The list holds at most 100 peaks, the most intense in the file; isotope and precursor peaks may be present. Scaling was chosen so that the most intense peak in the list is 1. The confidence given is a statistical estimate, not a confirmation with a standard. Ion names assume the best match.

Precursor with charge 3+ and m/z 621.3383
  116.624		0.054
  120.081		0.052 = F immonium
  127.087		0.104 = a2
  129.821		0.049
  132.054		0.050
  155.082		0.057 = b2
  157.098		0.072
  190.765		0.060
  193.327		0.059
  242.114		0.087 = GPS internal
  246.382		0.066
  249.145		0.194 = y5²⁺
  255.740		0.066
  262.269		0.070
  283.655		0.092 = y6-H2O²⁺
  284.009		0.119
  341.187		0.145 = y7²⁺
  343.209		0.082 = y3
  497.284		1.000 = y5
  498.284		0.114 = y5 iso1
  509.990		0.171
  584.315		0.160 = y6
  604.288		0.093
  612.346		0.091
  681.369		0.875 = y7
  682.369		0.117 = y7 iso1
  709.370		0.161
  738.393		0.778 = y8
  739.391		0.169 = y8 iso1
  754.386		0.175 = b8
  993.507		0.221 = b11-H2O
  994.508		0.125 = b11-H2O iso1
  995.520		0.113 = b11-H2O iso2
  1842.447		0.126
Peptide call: GPGGPFQLLGSLGPSPGPAR (prob. 0.90)
PTMs: none | Molecular formula: C84H132N24O24 | Calculated mass: 1860.9846 Da | Mass error: +4.5 ppm | Matched intensity: 78% | Protein's organism: Homo sapiens | Residues the ladder does not order: G1-P2, G3-L8, L9-L12, P16-G17, P18-R20

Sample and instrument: Sample from Homo sapiens. enzyme=trypsin. Fragmentation = HCD.